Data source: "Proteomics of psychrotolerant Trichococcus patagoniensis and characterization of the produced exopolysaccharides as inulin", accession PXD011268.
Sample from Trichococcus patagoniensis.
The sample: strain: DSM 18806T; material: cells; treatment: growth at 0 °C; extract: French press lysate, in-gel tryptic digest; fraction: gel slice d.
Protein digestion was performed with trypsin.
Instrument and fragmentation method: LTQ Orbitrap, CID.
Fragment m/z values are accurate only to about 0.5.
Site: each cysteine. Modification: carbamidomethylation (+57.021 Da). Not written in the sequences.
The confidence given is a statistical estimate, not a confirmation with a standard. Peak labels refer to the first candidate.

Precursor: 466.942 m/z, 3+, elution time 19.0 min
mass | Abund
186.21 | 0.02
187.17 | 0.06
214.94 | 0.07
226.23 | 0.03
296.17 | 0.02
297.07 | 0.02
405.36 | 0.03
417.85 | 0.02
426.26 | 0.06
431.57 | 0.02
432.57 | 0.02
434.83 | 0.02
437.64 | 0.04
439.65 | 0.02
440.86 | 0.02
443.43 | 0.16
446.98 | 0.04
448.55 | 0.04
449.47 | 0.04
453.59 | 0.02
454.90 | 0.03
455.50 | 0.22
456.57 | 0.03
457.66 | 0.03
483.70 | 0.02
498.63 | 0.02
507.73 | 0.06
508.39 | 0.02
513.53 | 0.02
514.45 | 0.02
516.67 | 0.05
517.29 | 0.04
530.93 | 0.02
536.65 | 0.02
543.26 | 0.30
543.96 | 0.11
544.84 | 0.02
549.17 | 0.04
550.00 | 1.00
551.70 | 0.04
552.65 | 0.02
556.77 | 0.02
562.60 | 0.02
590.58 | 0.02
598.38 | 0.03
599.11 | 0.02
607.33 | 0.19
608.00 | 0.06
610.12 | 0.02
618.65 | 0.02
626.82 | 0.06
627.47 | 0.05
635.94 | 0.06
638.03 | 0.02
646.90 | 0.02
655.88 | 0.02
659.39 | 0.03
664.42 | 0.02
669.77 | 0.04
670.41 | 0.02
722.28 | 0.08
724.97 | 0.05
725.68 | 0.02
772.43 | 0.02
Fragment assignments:
mz,ion
659.39,y6
543.26,y10++
607.33,y11++
722.28,b7-H2O
443.43,y8++ or y12+++
Top candidate: ANKAELIERVAGK 99%
Molecular formula: C60H107N19O19
Matched intensity: 20%
Backbone bonds with an ion: 3 of 12
Protein: DNA-binding protein HU (C8U37_10774, A0A2T5ILK6)
Position in protein: 2-14
Measured neutral mass: 1397.804 Da
Order not fixed by the main ion series: A1-N2, A4-I7, E8-K13